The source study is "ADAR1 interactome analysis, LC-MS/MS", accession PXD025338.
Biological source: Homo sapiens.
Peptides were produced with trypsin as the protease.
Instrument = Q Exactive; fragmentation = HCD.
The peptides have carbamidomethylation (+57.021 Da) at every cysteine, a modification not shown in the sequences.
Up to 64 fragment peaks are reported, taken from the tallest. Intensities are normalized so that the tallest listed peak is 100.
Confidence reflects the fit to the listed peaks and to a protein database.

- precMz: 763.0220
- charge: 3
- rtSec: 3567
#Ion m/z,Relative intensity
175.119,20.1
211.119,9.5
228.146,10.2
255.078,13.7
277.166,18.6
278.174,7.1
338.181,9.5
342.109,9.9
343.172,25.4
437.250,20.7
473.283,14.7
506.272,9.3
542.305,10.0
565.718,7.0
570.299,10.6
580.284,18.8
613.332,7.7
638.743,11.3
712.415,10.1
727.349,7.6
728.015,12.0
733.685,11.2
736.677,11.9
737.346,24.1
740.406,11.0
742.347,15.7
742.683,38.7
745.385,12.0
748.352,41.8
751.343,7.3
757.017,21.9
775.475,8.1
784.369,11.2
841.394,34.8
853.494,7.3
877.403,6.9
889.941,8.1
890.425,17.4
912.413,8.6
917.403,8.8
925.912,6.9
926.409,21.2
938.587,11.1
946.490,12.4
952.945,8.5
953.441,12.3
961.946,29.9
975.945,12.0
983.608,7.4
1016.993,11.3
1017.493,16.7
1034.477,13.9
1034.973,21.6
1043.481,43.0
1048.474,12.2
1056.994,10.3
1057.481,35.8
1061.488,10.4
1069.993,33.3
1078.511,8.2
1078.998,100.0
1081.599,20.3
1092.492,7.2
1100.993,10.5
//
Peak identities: 175.119 = y1 +R, 338.181 = y2 +Y, 437.250 = y3 +V, 228.146 = b2 +AR, 343.172 = b3 +D, 570.299 = b5 +IN, 740.406 = b7 +AV, 853.494 = b8 +L, 1081.599 = b10 +ID, 925.912 = b16++, 211.119 = b2-NH3, 542.305 = a5, 712.415 = a7, 757.017 = p-H2O+++
Top candidate: ARDINAVLIDMERQGDVYR + an iron(III) ion in place of three protons (+52.911 Da) (site open) (prob. 90%)
Protein: Double-stranded RNA-specific adenosine deaminase (ADAR, P55265)
Location: 327-345
Species: Homo sapiens